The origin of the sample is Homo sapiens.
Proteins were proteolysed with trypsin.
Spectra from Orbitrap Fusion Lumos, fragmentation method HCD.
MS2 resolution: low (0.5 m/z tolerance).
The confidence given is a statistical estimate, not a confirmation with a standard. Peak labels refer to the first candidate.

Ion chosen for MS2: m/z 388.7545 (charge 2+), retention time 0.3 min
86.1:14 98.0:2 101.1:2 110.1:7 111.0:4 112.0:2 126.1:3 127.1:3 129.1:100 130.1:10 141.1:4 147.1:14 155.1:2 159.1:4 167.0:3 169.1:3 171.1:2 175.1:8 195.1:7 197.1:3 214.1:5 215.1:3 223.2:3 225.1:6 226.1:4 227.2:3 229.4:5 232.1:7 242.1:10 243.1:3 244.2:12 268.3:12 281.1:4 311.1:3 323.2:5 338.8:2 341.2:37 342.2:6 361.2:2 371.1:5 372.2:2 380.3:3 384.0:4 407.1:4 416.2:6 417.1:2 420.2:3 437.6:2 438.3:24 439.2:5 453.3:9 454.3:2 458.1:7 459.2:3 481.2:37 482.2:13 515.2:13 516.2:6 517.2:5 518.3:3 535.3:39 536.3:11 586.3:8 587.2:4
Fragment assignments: 129.1 is y1-18, 147.1 is y1, 214.1 is a2, 225.1 is b2-17, 242.1 is b2, 244.2 is y2, 268.3 is y5(2+), 323.2 is y3-18, 341.2 is y3, 438.3 is y4, 439.2 is y4 M+1, 515.2 is b5-18, 535.3 is y5, 536.3 is y5 M+1
Proposed sequence: LKPPPPK
Match confidence: 99%
PTMs: none; Formula: C38H65N9O8; Theoretical neutral mass: 775.4956 Da; Share of listed intensity explained: 53%; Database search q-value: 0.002; Precursor neutral mass: 775.494 Da